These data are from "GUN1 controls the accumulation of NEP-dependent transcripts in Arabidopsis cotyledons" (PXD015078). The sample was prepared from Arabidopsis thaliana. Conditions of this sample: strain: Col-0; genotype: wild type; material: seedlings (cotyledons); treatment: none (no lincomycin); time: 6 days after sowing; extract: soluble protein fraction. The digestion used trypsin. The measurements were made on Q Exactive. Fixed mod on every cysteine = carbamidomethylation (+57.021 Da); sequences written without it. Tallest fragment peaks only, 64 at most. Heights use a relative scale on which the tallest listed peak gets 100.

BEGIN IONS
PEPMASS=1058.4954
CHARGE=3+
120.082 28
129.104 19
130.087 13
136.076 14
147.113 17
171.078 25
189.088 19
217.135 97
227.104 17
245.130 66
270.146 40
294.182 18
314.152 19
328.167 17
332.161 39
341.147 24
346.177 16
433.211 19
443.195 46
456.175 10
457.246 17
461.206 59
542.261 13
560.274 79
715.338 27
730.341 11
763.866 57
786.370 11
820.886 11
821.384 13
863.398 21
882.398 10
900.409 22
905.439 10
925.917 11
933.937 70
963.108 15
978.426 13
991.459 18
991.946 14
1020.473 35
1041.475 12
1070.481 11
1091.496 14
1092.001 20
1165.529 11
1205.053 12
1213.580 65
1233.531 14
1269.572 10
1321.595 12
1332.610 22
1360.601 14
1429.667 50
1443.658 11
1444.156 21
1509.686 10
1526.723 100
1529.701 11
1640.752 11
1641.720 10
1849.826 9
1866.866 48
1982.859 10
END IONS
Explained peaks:
| m/z | ion |
|---|---|
| 147.113 | y1 |
| 294.182 | y2 |
| 457.246 | y3 |
| 863.398 | y6 |
| 978.426 | y7 |
| 1332.610 | y10 |
| 1429.667 | y11 |
| 715.338 | y11²⁺ |
| 1526.723 | y12 |
| 763.866 | y12²⁺ |
| 1640.752 | y13 |
| 820.886 | y13²⁺ |
| 1866.866 | y15 |
| 933.937 | y15²⁺ |
| 991.459 | y16²⁺ |
| 1091.496 | y18²⁺ |
| 1213.580 | y20²⁺ |
| 1321.595 | y22²⁺ |
| 1443.658 | y24²⁺ |
| 189.088 | b2 |
| 129.104 | y1-H2O |
| 130.087 | y1-NH3 |
| 1509.686 | y12-NH3 |
| 1849.826 | y15-NH3 |
| 1205.053 | y20-NH3²⁺ |
| 1269.572 | y21-NH3²⁺ |
| 171.078 | b2-H2O |
| 270.146 | b3-H2O |
| 730.341 | b7-H2O |
| 217.135 | internal-PF-CO |
| 227.104 | internal-EP |
| 245.130 | internal-PF |
| 314.152 | internal-PFS-H2O |
| 328.167 | internal-PFT-H2O |
| 332.161 | internal-PFS |
| 341.147 | internal-PEN |
| 346.177 | internal-PFT |
| 456.175 | internal-DPEN |
| 461.206 | internal-PFSE |
| 560.274 | internal-PFTVD |
| 120.082 | Imm-F |
| 136.076 | Imm-Y |
| 821.384 | y13²⁺+i |
| 1092.001 | y18²⁺+i |
| 1444.156 | y24²⁺+i |
Suggested sequence: STVPFSEPFTVDPENPPPEKDYNEYFK [almost certain]
PTMs: none
Chemical formula: C147H205N31O48
Theoretical neutral mass: 3172.4553 Da
Mass error: +2.8 ppm
Intensity explained: 81%
Bonds covered: 16 of 26
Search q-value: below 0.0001
Observed mass: 3172.464 Da